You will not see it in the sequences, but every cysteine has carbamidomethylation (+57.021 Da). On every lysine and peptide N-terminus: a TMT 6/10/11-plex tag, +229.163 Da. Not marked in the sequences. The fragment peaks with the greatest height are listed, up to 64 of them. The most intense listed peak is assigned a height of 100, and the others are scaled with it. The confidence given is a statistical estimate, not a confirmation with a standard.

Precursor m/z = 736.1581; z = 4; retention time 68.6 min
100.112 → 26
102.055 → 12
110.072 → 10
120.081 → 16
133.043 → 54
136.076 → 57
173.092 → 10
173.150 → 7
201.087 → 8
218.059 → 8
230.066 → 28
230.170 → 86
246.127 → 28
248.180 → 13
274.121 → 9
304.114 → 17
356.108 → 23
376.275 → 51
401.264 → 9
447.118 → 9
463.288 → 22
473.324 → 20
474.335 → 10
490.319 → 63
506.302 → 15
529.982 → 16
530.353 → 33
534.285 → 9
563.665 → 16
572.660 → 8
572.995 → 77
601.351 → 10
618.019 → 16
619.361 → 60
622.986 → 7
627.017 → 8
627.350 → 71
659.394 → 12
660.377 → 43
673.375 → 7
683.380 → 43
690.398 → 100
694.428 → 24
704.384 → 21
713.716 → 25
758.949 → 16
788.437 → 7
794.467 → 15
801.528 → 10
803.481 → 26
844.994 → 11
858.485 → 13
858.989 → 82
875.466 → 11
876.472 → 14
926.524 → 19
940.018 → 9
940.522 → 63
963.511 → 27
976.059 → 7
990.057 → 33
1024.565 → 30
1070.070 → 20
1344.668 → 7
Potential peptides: {"KVDKNDEAEYVCIAENK": 0.99}
Monoisotopic mass: 2940.6038 Da | Share of listed intensity explained: 70% | Bonds covered: 12 of 16 | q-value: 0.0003 | Measured neutral mass: 2940.603 Da | Residues the ladder does not order: K1-D3, K4-D6
Ions assigned: 690.398 is y4; 230.170 is whole tag; 858.989 is b9++; 572.995 is b9+++; 627.350 is b10+++; 490.319 is y2; 940.522 is b10++; 619.361 is y3; 136.076 is Y immonium; 133.043 is C(cam) immonium; 376.275 is y1; 660.377 is b11+++; 990.057 is b11++; 246.127 is CI-CO internal; 963.511 is y6; 803.481 is y5; 713.716 is b12+++; 694.428 is b6++; 463.288 is b6+++; 1070.070 is b12++; 758.949 is b7++; 529.982 is b8+++; 794.467 is b8++; 506.302 is b7+++; 102.055 is E immonium; 601.351 is y3-H2O; 173.092 is EA-CO internal; 801.528 is b3; 274.121 is CI internal; 401.264 is b3++; 201.087 is EA internal; 673.375 is y4-NH3

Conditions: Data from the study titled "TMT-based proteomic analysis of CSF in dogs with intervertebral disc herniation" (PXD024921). In terms of species, the sample is from Canis lupus familiaris. Sample conditions: material: cerebrospinal fluid; multiplexed groups: intervertebral disc herniation and healthy control, with pooled internal standard. Digest: trypsin. The data come from Q Exactive Plus.